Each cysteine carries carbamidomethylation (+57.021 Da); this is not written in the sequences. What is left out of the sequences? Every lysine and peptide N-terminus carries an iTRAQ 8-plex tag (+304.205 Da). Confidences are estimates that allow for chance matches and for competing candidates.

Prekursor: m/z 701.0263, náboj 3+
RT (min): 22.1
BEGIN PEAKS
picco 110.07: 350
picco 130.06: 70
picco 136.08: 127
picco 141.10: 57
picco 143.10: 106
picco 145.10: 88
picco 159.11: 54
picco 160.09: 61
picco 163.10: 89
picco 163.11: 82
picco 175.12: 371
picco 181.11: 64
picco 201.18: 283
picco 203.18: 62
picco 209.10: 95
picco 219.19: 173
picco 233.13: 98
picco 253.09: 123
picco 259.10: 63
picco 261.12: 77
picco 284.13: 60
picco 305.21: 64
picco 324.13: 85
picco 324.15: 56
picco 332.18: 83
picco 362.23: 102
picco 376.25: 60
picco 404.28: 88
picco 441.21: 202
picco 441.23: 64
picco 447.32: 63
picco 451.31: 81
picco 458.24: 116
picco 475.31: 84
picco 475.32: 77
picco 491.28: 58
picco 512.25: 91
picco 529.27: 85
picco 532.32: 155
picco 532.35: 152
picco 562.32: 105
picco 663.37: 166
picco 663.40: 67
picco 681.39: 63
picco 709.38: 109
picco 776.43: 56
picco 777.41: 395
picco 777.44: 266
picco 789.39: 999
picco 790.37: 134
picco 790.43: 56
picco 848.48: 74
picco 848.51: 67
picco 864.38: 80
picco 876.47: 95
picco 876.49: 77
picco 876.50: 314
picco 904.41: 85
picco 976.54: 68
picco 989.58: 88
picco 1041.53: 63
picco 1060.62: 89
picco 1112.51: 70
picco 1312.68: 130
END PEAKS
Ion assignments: 789.39: y7; 175.12: y1; 110.07: Imm-H; 876.50: b6; 777.44: b5; 441.21: y4-NH3; 663.37: b4; 532.35: b3; 1312.68: b10; 136.08: Imm-Y; 253.09: internal HD; 458.24: y4; 362.23: b1; 512.25: y5-NH3; 1060.62: b8; 989.58: b7; 529.27: y5; 904.41: y8; 475.32: b2; 261.12: internal PY; 1112.51: y10; 305.21: whole tag; 447.32: a2
Best match: GLGMNVIAHDPYAPADR - secure, 99%
Mods: only the fixed ones
Molecular formula: C85[13C]7H145N26[15N]O27S
Precursor error: -7.5 ppm
Cleavages seen: 13 of 16

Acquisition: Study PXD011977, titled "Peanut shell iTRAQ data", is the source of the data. Source organism: Arachis hypogaea. Sample details: run type: fraction series; material: shell; extract: high-pH reversed-phase peptide fraction; itraq channels: mixed treatment conditions. Protease for the digest: trypsin. The mass spectrometer was TripleTOF 5600.